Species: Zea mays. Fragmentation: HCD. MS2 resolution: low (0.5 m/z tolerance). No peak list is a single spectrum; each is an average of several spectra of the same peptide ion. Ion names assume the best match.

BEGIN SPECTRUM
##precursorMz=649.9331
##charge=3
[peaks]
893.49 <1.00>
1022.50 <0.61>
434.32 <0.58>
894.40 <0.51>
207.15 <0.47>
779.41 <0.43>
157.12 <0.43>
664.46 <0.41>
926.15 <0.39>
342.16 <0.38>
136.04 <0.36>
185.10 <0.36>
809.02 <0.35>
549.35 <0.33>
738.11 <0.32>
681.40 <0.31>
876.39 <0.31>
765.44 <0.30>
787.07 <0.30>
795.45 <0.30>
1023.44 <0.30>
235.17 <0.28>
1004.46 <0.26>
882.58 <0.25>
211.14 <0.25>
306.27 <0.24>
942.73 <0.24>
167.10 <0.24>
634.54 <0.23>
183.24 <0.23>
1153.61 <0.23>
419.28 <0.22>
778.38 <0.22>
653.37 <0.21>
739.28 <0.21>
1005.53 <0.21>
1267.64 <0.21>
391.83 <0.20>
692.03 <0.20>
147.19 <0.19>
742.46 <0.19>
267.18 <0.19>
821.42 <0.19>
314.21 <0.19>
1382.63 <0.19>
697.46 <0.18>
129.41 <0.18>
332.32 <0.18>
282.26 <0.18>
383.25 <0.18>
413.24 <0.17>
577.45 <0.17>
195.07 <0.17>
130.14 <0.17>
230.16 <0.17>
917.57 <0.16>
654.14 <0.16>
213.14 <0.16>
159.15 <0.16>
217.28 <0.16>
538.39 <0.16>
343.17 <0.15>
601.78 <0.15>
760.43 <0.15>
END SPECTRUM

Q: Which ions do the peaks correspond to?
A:
893.49 y7
1022.50 y8
434.32 y3
894.40 y7 M+1
779.41 y6
157.12 a2
664.46 y5
926.15 y15++
185.10 b2
809.02 y13++
549.35 y4
681.40 b6
876.39 y7-NH3
765.44 y12++
795.45 b7
1023.44 y8 M+1
1004.46 y8-H2O
882.58 y14++
167.10 b2-H2O
634.54 y10++
1153.61 y9
419.28 b4
778.38 b7-NH3
653.37 a6
1005.53 y8-H2O M+1
1267.64 y10
692.03 y11++
147.19 y1
314.21 b3-H2O
1382.63 y11
332.32 b3
577.45 y9++
130.14 y1-NH3
538.39 a5

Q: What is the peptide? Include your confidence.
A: PSFSFDNMENDDDMRK
Match probability: 0.99